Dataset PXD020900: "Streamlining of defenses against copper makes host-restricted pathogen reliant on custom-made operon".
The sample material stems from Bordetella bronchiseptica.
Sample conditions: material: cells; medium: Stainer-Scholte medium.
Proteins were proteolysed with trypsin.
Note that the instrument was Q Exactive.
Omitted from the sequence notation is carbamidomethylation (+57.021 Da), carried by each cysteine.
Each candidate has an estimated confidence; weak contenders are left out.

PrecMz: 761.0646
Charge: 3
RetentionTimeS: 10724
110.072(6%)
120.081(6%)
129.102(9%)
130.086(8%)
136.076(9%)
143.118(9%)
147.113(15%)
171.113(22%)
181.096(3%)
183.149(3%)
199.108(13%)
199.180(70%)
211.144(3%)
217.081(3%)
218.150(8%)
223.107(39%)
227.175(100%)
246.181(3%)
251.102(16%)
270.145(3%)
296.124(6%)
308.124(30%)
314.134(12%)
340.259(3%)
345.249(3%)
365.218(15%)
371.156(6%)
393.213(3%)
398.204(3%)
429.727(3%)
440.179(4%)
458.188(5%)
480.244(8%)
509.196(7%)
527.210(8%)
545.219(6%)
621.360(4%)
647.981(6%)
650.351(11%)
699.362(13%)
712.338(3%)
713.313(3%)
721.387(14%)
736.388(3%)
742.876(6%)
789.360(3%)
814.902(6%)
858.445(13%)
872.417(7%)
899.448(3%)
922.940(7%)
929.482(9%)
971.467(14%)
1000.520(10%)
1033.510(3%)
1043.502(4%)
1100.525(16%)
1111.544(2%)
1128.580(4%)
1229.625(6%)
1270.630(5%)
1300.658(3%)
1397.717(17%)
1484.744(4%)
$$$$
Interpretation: ILIPTDGSSPATQAAHAGIDFAK (prob. 0.99)
PTMs: none
Elemental formula: C101H161N27O33
Calculated monoisotopic mass: 2280.1750 Da
Mass error: -1.3 ppm
Explained intensity: 75%
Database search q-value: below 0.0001
Protein: Universal stress family protein (L490_0741, A0ABR4RGP6)
Residues: 5-27
Organism: Bordetella bronchiseptica
Observed mass: 2280.172 Da
Stretches of unproven order: G7-S8, G18-I19
Fragment annotation: immonium H = 110.072, immonium F = 120.081, y1-18 = 129.102, y1-17 = 130.086, int(GI-28) = 143.118, y1 = 147.113, int(GI) = 171.113, int(PT-18) = 181.096, int(IP-28) = 183.149, int(PT) = 199.108, a2 = 199.180, int(IP) = 211.144, int(TD) = 217.081, y2 = 218.150, b2 = 227.175, int(PAT) = 270.145, int(PTD-18) = 296.124, int(PTD) = 314.134, b3 = 340.259, y3 = 365.218, int(PTDG) = 371.156, int(PATQ) = 398.204, y8(2+) = 429.727, int(PTDGS) = 458.188, y4 = 480.244, int(PTDGSS) = 545.219, y20(3+) = 647.981, y6 = 650.351, y14(2+) = 699.362, y7 = 721.387, y15(2+) = 742.876, y17(2+) = 814.902, y8 = 858.445, y18(2+) = 872.417, y19(2+) = 922.940, y9 = 929.482, y20(2+) = 971.467, y10 = 1000.520, y11-17 = 1111.544, y11 = 1128.580, y12 = 1229.625, y13 = 1300.658, y14 = 1397.717, y15 = 1484.744